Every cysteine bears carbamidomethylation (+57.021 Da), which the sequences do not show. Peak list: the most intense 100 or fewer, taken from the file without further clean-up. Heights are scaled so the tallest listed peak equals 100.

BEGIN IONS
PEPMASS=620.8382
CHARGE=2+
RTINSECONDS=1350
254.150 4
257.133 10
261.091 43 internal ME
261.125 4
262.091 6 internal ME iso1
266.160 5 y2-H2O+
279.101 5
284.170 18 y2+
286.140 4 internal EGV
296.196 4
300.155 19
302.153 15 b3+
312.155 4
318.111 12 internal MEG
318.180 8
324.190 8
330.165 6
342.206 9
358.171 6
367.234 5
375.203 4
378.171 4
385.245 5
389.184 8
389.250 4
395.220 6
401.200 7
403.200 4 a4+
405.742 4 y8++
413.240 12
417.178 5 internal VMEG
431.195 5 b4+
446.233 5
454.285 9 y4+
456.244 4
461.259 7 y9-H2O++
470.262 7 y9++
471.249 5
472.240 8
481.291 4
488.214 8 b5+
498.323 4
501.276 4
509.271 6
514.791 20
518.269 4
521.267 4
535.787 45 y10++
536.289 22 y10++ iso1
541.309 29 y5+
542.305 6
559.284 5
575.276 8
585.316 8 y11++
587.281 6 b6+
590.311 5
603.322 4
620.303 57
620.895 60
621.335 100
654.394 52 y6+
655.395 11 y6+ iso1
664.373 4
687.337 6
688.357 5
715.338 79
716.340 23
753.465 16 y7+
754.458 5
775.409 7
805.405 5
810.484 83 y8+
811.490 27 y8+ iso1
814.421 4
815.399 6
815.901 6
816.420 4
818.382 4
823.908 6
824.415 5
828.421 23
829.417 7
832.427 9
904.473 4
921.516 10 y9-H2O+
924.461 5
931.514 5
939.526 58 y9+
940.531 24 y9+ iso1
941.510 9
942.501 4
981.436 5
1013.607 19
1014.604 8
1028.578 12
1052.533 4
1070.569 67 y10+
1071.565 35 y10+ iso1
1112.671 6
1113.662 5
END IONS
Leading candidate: AVMEGVLSGLHK
Confidence: 99%
Alternatives: none close
PTMs: none | Matched intensity: 46% | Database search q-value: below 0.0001 | From protein: DUF58 domain-containing protein (MXAN_6611, Q1CXZ4) | Position in protein: 20-31 | Protein's organism: Myxococcus xanthus | Neutral mass: 1239.662 Da | Order taken from the database: G9-L10, H11-K12

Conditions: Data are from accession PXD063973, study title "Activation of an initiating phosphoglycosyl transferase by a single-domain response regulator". Species: Myxococcus xanthus DK 1622. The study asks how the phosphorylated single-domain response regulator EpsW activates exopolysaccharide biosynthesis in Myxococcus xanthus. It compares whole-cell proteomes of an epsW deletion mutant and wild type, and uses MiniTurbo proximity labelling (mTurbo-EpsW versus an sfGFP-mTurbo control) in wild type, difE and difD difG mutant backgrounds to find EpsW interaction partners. Sample details: strain: DK1622 background; material: cells. Digestion of the proteins employed trypsin. Instrument: Orbitrap Exploris 480, HCD.